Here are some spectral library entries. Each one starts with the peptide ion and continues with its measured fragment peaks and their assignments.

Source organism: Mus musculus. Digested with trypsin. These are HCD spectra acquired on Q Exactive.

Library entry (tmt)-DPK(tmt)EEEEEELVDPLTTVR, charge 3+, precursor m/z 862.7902
m_z 158.09 abundance 0.047 ann y1-17
m_z 175.12 abundance 0.227 ann y1
m_z 183.15 abundance 0.045
m_z 230.17 abundance 0.198 ann tag ion
m_z 273.21 abundance 0.165
m_z 345.20 abundance 0.662 ann b1
m_z 386.26 abundance 0.044
m_z 450.78 abundance 0.049
m_z 464.78 abundance 0.053 ann b4(2+)
m_z 471.26 abundance 0.059
m_z 473.26 abundance 0.045
m_z 529.30 abundance 0.081 ann b5(2+)
m_z 579.82 abundance 0.048
m_z 593.82 abundance 0.102 ann b6(2+)
m_z 642.39 abundance 0.067
m_z 644.34 abundance 0.055
m_z 658.34 abundance 0.086 ann b7(2+)
m_z 668.41 abundance 0.040 ann y6-18
m_z 686.42 abundance 1.000 ann y6
m_z 708.87 abundance 0.044
m_z 709.37 abundance 0.047
m_z 722.86 abundance 0.156 ann b8(2+)
m_z 734.42 abundance 0.251
m_z 750.36 abundance 0.050
m_z 773.89 abundance 0.047
m_z 787.38 abundance 0.244 ann b9(2+)
m_z 843.93 abundance 0.103 ann b10(2+)
m_z 849.44 abundance 0.040
m_z 864.42 abundance 0.552
m_z 879.40 abundance 0.040
m_z 893.96 abundance 0.042
m_z 950.97 abundance 0.146 ann b12(2+)
m_z 994.43 abundance 0.202
m_z 1122.09 abundance 0.058
m_z 1141.50 abundance 0.060
m_z 1366.62 abundance 0.044
m_z 1383.65 abundance 0.040
m_z 1556.75 abundance 0.059 ann b9-17
m_z 1570.72 abundance 0.054
m_z 1572.73 abundance 0.042
Certainty: very strong, 99%

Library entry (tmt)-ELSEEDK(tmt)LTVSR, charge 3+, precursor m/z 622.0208
m_z 102.06 abundance 0.069 ann Imm-E
m_z 112.09 abundance 0.083 ann Imm-R-17
m_z 158.09 abundance 0.144 ann y1-17
m_z 173.15 abundance 0.067
m_z 175.12 abundance 0.507 ann y1
m_z 188.16 abundance 0.086
m_z 230.17 abundance 1.000 ann tag ion
m_z 245.12 abundance 0.148 ann y2-17
m_z 262.15 abundance 0.088 ann y2
m_z 331.22 abundance 0.211 ann a1
m_z 359.21 abundance 0.435 ann b1
m_z 376.28 abundance 0.135
m_z 444.30 abundance 0.075 ann a2
m_z 462.27 abundance 0.071 ann y4
m_z 466.81 abundance 0.558 ann y6(2+)
m_z 472.30 abundance 0.179 ann b2
m_z 524.32 abundance 0.111 ann y7(2+)
m_z 559.33 abundance 0.165 ann b3
m_z 575.35 abundance 0.068 ann y5
m_z 588.84 abundance 0.071 ann y8(2+)
m_z 600.32 abundance 0.090
m_z 616.02 abundance 0.117 ann precursor-18(3+)
m_z 616.35 abundance 0.198 ann precursor-17(3+)
m_z 645.35 abundance 0.264 ann b7(2+)
m_z 687.90 abundance 0.072
m_z 688.37 abundance 0.178 ann b4
m_z 697.38 abundance 0.073
m_z 701.89 abundance 0.104 ann b8(2+)
m_z 743.41 abundance 0.126 ann b9-18(2+)
m_z 752.42 abundance 0.071 ann b9(2+)
m_z 753.42 abundance 0.159 ann y11(2+)
m_z 777.49 abundance 0.097
m_z 817.42 abundance 0.067 ann b5
m_z 817.94 abundance 0.088
m_z 844.95 abundance 0.113
m_z 846.46 abundance 0.143
m_z 853.46 abundance 0.130
m_z 853.96 abundance 0.341
m_z 854.97 abundance 0.452
m_z 932.44 abundance 0.343 ann b6
Certainty: very strong, 99%